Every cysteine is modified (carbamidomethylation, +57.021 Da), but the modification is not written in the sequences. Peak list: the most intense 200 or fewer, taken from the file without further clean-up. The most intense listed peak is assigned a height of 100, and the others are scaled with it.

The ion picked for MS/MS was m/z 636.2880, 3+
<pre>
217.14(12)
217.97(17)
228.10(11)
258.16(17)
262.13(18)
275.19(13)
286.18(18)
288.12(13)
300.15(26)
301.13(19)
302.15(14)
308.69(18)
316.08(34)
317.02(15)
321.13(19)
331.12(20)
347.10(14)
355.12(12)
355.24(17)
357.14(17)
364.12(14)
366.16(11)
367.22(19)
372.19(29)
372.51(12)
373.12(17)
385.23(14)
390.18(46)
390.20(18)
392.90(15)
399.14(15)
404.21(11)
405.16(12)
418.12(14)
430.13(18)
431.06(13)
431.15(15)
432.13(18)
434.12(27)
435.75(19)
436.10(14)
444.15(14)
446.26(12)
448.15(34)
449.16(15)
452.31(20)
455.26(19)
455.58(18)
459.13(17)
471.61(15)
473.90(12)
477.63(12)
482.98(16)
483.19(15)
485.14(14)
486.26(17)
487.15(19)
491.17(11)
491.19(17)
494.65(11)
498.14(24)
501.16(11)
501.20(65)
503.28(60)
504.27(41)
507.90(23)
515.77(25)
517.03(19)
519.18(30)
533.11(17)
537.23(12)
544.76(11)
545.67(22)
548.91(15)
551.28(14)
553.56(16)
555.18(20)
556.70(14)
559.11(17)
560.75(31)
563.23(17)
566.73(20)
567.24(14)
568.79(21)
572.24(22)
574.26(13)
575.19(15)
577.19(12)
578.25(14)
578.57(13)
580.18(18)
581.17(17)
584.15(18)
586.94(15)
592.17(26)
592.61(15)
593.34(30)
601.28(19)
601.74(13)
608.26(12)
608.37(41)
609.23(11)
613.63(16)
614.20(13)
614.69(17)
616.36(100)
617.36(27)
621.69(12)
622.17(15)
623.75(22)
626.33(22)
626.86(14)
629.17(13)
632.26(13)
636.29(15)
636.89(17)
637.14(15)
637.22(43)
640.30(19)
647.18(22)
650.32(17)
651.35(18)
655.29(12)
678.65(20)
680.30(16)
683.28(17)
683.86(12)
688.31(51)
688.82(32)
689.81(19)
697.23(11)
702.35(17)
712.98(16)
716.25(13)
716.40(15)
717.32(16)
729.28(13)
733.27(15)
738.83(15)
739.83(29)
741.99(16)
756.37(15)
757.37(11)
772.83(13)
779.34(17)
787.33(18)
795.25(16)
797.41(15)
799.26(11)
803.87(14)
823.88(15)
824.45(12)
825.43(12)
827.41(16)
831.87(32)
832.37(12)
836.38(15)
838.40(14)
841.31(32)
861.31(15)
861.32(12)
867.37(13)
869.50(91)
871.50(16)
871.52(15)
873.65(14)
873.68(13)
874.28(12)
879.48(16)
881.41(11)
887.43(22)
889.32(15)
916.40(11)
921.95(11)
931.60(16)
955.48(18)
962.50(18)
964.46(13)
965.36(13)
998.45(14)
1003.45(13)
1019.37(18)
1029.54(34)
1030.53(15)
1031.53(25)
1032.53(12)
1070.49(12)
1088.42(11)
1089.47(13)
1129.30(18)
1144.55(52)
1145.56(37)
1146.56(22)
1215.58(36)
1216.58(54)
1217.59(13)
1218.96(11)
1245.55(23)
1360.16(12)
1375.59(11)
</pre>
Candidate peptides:
* MLGETCADCGT(-h2o)ILLQDK, probable, 85%
Molecular formula: C78H131N21O28S3
Error: -11.2 ppm
Bond coverage: 12 of 16
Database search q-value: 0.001
Precursor neutral mass: 1905.842 Da
Residues whose order the peaks leave open: G10-I12, Q15-K17
Labelled peaks:
ion	m/z
y3	390.20
y4	503.28
y5	616.36
y5^2	308.69
y8	869.50
y9	1029.54
y10	1144.55
y11	1215.58
y12^2	688.31
y13^2	738.83
y15^2	831.87
y16^3	592.61
b3	302.15
y3-18	372.19
y4-17	486.26
a2	217.14
precursor^3	636.29
int. GETC	448.15
y12^2+i	688.82
y15^2+i	832.37

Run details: Recorded for this sample: organism: Macaca fascicularis; material: sperm. Enzymatic digestion was performed using trypsin. Instrument for these spectra: timsTOF Pro.